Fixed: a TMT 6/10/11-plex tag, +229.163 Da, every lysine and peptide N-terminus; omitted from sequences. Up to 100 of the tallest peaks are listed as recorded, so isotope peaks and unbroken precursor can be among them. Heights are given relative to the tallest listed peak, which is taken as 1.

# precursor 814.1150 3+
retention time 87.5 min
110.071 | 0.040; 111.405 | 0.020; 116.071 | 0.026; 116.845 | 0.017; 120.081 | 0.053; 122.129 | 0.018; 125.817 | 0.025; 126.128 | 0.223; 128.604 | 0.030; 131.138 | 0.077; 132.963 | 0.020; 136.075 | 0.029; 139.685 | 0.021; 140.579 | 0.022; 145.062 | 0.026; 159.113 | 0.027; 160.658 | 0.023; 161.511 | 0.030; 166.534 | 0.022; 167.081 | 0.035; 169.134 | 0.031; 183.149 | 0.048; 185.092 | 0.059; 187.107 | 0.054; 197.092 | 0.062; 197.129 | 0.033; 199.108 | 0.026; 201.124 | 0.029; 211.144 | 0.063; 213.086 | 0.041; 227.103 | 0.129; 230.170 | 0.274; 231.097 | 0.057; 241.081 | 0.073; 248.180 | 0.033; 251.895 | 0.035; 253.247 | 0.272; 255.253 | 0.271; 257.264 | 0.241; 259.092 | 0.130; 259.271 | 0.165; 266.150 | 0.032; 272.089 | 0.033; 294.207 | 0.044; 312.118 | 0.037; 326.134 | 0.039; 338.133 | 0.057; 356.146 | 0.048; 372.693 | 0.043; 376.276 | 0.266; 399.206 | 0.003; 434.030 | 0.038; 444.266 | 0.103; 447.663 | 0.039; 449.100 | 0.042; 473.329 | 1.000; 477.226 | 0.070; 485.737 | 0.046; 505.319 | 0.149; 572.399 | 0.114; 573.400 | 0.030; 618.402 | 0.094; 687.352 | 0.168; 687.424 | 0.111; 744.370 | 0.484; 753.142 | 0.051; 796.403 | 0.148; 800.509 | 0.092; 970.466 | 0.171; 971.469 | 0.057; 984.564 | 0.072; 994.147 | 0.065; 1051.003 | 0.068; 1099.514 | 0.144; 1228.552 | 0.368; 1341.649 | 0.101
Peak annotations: 376.28 y1, 473.33 y2, 572.40 y3, 687.42 y4, 800.51 y5, 444.27 b2, 687.35 b4, 744.37 b5, 970.47 b7, 1099.51 b8, 1228.55 b9, 1341.65 b10, 159.11 internal-SV-CO, 169.13 internal-VP-CO, 187.11 internal-SV, 197.13 internal-VP, 199.11 internal-PE-CO, 201.12 internal-LS, 227.10 internal-PE, 231.10 internal-EE-CO, 241.08 internal-EE-H2O, 259.09 internal-EE, 338.13 internal-PEE-H2O, 356.15 internal-PEE, 230.17 tag ion, 126.13 reporter, 131.14 reporter, 573.40 y3 13C, 971.47 b7 13C
Best hit: VDENGPEEEILSVLDVPK (0.99)
Calculated mass: 2439.3150 Da
Precursor error: +3.3 ppm
Bonds covered: 12 of 17
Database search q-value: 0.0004
Precursor neutral mass: 2439.323 Da
Residues whose order the peaks leave open: V1-D2, E3-N4, P6-E7, L11-V13

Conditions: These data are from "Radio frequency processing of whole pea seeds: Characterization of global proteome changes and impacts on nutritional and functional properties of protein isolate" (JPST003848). The sample was prepared from Lathyrus oleraceus subsp. oleraceus. Experimental condition: material: seed protein isolate. The protease used was trypsin. The data come from Q Exactive.